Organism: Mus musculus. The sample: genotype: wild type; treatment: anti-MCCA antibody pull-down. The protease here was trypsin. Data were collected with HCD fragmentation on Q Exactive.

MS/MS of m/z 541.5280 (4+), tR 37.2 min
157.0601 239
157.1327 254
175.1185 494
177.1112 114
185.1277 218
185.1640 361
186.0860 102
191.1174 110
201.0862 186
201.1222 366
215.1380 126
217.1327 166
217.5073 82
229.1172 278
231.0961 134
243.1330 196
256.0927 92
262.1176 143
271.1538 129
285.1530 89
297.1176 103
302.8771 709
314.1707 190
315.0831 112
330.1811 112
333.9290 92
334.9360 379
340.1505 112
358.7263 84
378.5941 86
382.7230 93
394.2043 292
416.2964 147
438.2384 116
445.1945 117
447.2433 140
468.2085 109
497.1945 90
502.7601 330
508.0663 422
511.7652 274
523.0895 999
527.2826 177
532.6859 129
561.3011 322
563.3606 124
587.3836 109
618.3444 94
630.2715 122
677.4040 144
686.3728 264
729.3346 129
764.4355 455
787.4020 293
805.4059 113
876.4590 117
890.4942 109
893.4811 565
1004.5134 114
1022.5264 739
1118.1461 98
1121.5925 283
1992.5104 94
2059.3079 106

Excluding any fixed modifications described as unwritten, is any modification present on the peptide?
No modification to report.

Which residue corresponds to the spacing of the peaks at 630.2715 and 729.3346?
With a residue mass of 99.0684, valine (V) matches the gap of 99.0631.

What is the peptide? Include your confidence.
SDLEANVEALVEESNFLKR (prob. 0.98)

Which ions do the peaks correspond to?
y(8) = 1022.5264; y(7) = 893.4811; y(1) = 175.1185; y(6) = 764.4355; y(8)-H2O++ = 502.7601; y(9)++ = 561.3011; y(9) = 1121.5925; y(8)++ = 511.7652; internal LEA = 314.1707; y(3) = 416.2964; y(5) = 677.4040; y(7)++ = 447.2433; b(7) = 729.3346; y(4) = 563.3606; b(6) = 630.2715; y(7)-NH3 = 876.4590; b(4) = 445.1945; y(7)-H2O++ = 438.2384; y(8)-H2O = 1004.5134; y(6)++ = 382.7230; internal ANV = 285.1530